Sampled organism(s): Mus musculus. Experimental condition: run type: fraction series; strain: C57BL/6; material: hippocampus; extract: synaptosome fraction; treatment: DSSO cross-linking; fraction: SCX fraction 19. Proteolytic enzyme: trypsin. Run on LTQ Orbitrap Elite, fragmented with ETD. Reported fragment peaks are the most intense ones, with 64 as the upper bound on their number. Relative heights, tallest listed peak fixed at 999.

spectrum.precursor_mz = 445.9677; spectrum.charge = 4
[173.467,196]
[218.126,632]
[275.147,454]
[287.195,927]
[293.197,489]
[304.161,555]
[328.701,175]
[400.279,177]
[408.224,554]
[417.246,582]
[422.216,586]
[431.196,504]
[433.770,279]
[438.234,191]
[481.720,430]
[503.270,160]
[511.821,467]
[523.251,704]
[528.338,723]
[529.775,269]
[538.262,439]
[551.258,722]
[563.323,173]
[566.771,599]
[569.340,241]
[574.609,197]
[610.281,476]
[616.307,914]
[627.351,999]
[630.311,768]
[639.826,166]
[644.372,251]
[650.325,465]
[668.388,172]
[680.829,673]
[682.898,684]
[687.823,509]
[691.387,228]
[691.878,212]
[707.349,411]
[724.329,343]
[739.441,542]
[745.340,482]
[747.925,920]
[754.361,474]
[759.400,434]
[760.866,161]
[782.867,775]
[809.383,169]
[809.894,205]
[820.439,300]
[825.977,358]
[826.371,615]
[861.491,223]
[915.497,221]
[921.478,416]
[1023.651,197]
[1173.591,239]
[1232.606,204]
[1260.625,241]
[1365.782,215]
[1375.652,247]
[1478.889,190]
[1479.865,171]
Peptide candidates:
  FKDDSNHTIGVEFGSK | 0.99
Calculated mass: 1779.8428 Da
Precursor mass error: -0.6 ppm
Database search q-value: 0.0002
From protein: Ras-related protein Rab-4A (Rab4a, P56371)
Position in protein: 38-53
Species: Mus musculus
Measured neutral mass: 1779.842 Da
Annotated peaks: 218.126 is z(2) | 275.147 is z(3) | 293.197 is c(2) | 408.224 is c(3) | 422.216 is z(4) | 431.196 is c(7) 2+ | 438.234 is y(4) | 481.720 is c(8) 2+ | 523.251 is c(4) | 529.775 is z(10) 2+ | 538.262 is c(9) 2+ | 551.258 is z(5) | 566.771 is c(10) 2+ | 610.281 is c(5) | 616.307 is c(11) 2+ | 630.311 is z(12) 2+ | 650.325 is z(6) | 680.829 is c(12) 2+ | 687.823 is z(13) 2+ | 707.349 is z(7) | 724.329 is c(6) | 745.340 is z(14) 2+ | 754.361 is c(13) 2+ | 782.867 is c(14) 2+ | 809.383 is z(15) 2+ | 820.439 is z(8) | 921.478 is z(9) | 1173.591 is z(11)+H | 1260.625 is z(12)+H | 1375.652 is z(13)+H